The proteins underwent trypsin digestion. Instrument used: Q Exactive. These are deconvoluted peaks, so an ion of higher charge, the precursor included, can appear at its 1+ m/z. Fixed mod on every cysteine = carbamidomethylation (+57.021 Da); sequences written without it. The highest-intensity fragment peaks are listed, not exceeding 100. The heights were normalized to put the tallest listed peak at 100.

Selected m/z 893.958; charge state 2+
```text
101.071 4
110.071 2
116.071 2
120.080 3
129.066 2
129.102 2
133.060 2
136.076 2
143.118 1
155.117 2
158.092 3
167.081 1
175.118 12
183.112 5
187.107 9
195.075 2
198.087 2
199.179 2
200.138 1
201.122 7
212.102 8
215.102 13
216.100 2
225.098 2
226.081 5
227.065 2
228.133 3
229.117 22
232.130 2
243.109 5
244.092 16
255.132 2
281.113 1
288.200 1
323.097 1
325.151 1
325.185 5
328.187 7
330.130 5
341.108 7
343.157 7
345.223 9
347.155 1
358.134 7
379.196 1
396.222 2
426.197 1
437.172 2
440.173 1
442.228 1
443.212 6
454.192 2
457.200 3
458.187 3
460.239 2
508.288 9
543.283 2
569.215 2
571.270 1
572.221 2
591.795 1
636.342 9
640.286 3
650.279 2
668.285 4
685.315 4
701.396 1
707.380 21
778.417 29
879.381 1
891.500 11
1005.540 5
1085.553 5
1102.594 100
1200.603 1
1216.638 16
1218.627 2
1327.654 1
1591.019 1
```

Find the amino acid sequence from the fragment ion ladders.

Given a precursor m/z of 893.958 and a charge of 2+, the neutral mass equals 1785.901 Da.

Take water plus a proton (19.018) as the start and read the y series from the C-terminus:
y1 175.118: +156.100 = R
y2 288.200: +113.082 = L/I
y3 345.223: +57.023 = G
y4 508.288: +163.065 = Y
y5 636.342: +128.054 = Q
y6 707.380: +71.038 = A
y7 778.417: +71.037 = A
y8 891.500: +113.083 = L/I
y9 1005.540: +114.040 = N
y10 1102.594: +97.054 = P
y11 1216.638: +114.044 = N
The gap from the last y ion to the whole peptide (MH+) is 570.27, which corresponds to a gap of unknown composition

b ions in order from the N-terminus, measured from a proton (1.007):
b2 229.117: +228.110 = possibly D + L/I, or E + V, or M + P (order not shown)
b3 328.187: +99.070 = V
b4 443.212: +115.025 = D
b5 571.270: +128.058 = Q
b6 685.315: +114.045 = N

That gives [gap 228.110]VDQNPNLAAQYGLR; these steps do not settle the rest. L is written for L/I.

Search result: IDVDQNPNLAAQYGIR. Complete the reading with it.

- ID: calculated 228.111, observed 228.110
Total: 1785.901 Da calculated, 1785.901 Da from the precursor.

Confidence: firm, 99%
Matched peaks:
101.071	imm(Q)
136.076	imm(Y)
158.092	y1-NH3
175.118	y1
187.107	internal DV-CO
200.138	internal NL-CO
201.122	a2
212.102	internal NP
215.102	internal DV
228.133	internal NL
229.117	b2
243.109	internal QN
244.092	internal DQ
288.200	y2
325.185	internal PNL
328.187	b3
330.130	internal DVD
343.157	internal VDQ
345.223	y3
358.134	internal DQN
396.222	internal PNLA
443.212	b4
457.200	internal VDQN
458.187	internal DVDQ
508.288	y4
543.283	y10-NH3++
571.270	b5
636.342	y5
668.285	b6-NH3
685.315	b6
707.380	y6
778.417	y7
879.381	b8-NH3
891.500	y8
1005.540	y9
1102.594	y10
1216.638	y11